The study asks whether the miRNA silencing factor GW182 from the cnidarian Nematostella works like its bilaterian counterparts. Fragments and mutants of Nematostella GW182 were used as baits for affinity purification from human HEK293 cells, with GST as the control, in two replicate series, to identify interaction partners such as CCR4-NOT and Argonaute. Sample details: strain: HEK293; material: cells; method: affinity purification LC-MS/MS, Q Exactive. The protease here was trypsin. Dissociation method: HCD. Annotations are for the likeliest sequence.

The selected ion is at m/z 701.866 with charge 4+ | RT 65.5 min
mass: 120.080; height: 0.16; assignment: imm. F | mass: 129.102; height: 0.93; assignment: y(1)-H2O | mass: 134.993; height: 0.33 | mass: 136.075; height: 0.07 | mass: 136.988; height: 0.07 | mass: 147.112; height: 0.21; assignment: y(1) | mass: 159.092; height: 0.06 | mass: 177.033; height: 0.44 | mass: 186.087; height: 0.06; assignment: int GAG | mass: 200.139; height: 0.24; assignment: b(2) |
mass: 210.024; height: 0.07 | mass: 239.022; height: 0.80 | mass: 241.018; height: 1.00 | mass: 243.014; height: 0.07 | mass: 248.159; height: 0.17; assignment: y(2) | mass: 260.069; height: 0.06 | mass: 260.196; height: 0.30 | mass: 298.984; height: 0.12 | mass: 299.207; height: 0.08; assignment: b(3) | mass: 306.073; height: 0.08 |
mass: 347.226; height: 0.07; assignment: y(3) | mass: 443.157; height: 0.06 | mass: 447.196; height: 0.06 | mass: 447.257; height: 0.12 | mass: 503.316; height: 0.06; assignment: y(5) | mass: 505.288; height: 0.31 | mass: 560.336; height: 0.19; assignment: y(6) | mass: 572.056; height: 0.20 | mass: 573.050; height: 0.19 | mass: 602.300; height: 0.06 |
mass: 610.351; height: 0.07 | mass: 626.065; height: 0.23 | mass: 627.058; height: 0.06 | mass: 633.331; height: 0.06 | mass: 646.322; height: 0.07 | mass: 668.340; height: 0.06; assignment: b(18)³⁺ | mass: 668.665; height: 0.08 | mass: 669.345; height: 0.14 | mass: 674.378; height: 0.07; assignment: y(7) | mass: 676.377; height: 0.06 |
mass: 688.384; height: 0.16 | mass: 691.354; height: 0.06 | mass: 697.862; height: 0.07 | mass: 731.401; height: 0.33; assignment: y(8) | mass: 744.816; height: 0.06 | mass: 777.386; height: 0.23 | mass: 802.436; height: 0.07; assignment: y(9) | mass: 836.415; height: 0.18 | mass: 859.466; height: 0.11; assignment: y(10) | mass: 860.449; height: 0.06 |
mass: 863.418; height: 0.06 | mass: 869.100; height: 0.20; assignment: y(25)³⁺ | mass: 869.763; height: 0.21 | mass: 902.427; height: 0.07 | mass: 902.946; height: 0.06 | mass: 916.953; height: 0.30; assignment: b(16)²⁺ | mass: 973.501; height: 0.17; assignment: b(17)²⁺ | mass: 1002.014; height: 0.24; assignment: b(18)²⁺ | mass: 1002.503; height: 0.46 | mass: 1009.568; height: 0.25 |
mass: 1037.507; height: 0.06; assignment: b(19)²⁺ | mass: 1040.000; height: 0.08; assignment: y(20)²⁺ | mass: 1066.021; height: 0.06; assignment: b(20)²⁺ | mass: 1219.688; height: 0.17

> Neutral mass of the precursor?
It comes to 2803.435 Da, via (m/z − 1.00728) × 4.

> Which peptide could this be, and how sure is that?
{"AKVGELKDDDFERISELGAGNGGVVTK": 0.99}